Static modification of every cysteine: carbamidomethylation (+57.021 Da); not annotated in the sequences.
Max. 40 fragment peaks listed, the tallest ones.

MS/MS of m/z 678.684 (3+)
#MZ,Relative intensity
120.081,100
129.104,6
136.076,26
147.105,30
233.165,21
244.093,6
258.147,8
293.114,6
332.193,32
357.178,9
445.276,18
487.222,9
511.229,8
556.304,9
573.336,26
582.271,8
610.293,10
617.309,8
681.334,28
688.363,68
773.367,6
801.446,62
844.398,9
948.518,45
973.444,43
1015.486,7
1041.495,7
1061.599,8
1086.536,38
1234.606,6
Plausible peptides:
1) APEHFVYELFLDQLGQK (high)
Modified residues: none; Theoretical neutral mass: 2033.0258 Da; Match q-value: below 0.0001; Protein: Lysine--tRNA ligase (lysS, Q578R8); Species: Brucella abortus; Observed mass: 2033.030 Da; Residues the ladder does not order: A1-F5, G15-K17
Annotation: 332.19 (y3) | 445.28 (y4) | 573.34 (y5) | 688.36 (y6) | 801.45 (y7) | 948.52 (y8) | 1061.60 (y9) | 582.27 (b5) | 681.33 (b6) | 844.40 (b7) | 973.44 (b8) | 487.22 (b8(2+)) | 1086.54 (b9) | 617.31 (b10(2+)) | 129.10 (y1-H2O) | 258.15 (y2-NH3) | 556.30 (y5-NH3) | 244.09 (int(DQ)) | 293.11 (int(YE)) | 357.18 (int(LDQ)) | 511.23 (int(PEHF)) | 773.37 (int(PEHFVY)) | 120.08 (immonium F) | 136.08 (immonium Y)

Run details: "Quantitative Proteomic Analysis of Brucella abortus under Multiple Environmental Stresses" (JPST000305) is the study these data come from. The sample analysed here came from Brucella abortus. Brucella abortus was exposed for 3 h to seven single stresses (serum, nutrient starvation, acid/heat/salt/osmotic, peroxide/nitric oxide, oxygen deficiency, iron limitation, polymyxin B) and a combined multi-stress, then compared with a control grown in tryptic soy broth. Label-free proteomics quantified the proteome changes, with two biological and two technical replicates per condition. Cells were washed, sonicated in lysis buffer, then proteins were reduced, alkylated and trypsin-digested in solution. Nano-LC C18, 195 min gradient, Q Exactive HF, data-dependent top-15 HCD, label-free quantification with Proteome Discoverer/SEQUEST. Conditions of this sample: strain: 104-M; material: cells. Peptides were produced with trypsin as the protease.